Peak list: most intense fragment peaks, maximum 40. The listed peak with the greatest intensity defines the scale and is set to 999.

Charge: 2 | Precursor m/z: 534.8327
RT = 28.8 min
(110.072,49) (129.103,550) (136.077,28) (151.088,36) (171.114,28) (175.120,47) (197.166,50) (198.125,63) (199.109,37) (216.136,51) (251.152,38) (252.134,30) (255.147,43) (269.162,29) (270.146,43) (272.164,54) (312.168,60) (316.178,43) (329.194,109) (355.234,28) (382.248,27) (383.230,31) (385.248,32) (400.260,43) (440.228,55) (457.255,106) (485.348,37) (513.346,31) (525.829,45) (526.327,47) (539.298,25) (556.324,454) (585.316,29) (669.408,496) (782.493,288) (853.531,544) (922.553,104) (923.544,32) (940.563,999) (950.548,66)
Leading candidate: KSALIVQGPR
Reliability: 0.99
Backbone bonds with an ion: 8 of 9 | Protein's organism: Homo sapiens | Neutral mass: 1067.651 Da | Order not shown by the fragments: G8-P9
Interpreted peaks: 175.120 is y1 | 198.125 is b2-18 | 199.109 is b2-17 | 216.136 is b2 | 255.147 is y2-17 | 269.162 is b3-18 | 270.146 is b3-17 | 272.164 is int SAL | 312.168 is y3-17 | 329.194 is y3 | 382.248 is b4-18 | 383.230 is b4-17 | 385.248 is int SALI | 400.260 is b4 | 440.228 is y4-17 | 457.255 is y4 | 485.348 is a5 | 513.346 is b5 | 525.829 is prec-18^2 | 526.327 is prec-18^2+i | 539.298 is y5-17 | 556.324 is y5 | 669.408 is y6 | 782.493 is y7 | 853.531 is y8 | 922.553 is y9-18 | 923.544 is y9-17 | 940.563 is y9

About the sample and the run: The analysed material came from Homo sapiens. For these spectra the fragmentation method was HCD.